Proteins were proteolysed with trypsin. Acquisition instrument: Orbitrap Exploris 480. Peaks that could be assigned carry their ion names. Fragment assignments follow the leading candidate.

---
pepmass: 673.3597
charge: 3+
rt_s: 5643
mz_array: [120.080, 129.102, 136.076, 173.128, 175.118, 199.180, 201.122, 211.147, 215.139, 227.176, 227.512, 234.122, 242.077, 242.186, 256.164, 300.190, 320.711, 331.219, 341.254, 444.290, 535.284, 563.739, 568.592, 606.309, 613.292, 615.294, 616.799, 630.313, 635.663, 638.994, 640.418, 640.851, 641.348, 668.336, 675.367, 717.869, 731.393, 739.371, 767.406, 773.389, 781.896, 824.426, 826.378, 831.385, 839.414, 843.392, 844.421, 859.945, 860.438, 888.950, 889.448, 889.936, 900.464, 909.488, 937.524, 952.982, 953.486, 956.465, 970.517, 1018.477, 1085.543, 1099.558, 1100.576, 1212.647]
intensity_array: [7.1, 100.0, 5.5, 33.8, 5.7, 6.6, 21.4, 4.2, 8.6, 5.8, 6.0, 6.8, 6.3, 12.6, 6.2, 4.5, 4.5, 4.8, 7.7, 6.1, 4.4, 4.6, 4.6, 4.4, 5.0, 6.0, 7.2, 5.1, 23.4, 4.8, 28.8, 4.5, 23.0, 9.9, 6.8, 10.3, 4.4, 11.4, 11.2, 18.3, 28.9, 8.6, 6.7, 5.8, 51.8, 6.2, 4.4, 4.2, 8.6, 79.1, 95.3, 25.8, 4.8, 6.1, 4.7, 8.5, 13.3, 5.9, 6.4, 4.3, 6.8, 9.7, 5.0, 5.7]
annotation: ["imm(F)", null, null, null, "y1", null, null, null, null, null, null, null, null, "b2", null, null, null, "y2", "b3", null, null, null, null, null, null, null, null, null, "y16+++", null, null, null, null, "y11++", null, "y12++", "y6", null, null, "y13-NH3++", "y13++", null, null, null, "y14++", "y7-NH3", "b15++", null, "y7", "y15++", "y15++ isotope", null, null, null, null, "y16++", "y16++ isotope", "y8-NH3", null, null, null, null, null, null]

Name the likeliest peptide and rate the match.
IKVDQVNTFLESSPERR (secure)